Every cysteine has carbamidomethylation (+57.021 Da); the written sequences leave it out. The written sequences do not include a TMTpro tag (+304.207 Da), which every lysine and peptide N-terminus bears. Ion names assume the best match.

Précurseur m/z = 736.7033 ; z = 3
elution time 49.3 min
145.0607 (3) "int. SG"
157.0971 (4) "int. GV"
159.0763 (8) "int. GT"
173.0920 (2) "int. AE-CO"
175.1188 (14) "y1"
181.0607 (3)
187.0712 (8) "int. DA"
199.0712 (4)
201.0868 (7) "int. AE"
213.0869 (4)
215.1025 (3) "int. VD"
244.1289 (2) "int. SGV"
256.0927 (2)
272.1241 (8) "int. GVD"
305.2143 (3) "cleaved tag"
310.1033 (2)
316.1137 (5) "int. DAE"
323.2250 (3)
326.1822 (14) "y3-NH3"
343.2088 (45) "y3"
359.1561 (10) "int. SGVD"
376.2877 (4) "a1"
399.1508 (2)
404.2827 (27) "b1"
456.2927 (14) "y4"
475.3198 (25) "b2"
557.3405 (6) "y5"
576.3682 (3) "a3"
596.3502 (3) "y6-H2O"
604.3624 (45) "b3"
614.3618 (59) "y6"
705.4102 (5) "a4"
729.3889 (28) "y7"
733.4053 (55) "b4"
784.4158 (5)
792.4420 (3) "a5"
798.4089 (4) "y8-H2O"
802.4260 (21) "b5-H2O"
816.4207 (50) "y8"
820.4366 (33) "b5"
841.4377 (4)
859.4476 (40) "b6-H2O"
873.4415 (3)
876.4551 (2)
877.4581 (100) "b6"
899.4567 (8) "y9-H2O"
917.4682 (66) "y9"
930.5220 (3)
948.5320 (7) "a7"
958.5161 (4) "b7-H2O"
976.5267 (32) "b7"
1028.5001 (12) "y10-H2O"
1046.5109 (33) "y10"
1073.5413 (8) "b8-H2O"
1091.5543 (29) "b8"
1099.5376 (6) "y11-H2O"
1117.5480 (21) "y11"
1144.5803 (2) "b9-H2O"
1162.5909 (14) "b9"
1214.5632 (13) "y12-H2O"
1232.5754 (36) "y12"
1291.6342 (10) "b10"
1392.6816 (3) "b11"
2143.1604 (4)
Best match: VAEESGVDAETSDGTLPAR
Confidence in the match: 0.99
Could also be: nothing close
Mods: only the fixed ones
Elemental formula: C85[13C]7H151N23[15N]2O37
Mass error: +0.1 ppm
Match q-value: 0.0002
Neutral mass: 2207.088 Da

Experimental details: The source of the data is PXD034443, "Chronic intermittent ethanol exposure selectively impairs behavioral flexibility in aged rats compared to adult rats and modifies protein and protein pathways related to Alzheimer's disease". Species: Rattus norvegicus. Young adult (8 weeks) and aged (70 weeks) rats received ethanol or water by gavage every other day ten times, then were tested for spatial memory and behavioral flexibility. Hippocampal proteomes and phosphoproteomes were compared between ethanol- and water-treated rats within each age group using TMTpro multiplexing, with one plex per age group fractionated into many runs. Sample conditions: material: hippocampus; time: aged (70 weeks old at start); tmt mix: ethanol gavage and water gavage rats; fraction: 1. Proteins were subjected to digestion with trypsin. The experiment used Q Exactive HF as its mass spectrometer.